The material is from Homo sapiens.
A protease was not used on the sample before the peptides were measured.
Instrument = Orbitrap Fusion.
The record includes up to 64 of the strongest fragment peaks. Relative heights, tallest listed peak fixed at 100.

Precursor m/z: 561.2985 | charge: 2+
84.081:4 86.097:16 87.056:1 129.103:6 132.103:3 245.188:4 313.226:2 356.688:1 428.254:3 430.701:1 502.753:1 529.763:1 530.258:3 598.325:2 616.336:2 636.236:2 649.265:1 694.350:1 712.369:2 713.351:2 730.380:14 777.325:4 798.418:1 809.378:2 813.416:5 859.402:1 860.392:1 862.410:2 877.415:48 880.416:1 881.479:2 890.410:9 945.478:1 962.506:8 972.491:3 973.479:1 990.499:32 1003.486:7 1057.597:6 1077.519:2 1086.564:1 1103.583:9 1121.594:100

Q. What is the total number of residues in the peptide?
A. The peptide has 10 residues.

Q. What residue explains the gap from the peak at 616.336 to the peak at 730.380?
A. The gap comes to 114.044. The residue that fits is asparagine (N), residue mass 114.043.

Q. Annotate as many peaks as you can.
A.
| m/z | ion |
|---|---|
| 1121.59 | precursor |
| 877.42 | b8 |
| 990.50 | b9 |
| 86.10 | immonium L/I |
| 730.38 | b7 |
| 962.51 | a9 |
| 813.42 | b8-64 |
| 84.08 | immonium K-17 |
| 245.19 | y2 |
| 972.49 | b9-18 |
| 428.25 | b4 |
| 132.10 | y1 |
| 616.34 | b6 |
| 862.41 | y8-18 |
| 809.38 | y7 |
| 598.33 | b6-18 |
| 313.23 | b3 |
| 712.37 | b7-18 |
| 713.35 | b7-17 |
| 430.70 | b8-17^2 |
| 880.42 | y8 |
| 860.39 | b8-17 |
| 87.06 | immonium N |
| 694.35 | y6 |
| 356.69 | b7-18^2 |
| 973.48 | b9-17 |
| 859.40 | b8-18 |

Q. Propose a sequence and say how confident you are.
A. KIADTSNM(ox)LL
Chance of being right: 99%
Close rivals: none in contention

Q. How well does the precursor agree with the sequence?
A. Taking 561.2972 as the calculated m/z, the error equals +2.3 ppm.

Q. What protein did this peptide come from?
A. Sister chromatid cohesion protein DCC1 (DSCC1, Q9BVC3), residues 84 to 93.

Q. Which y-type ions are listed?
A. y1, y2, y6, y7 and y8.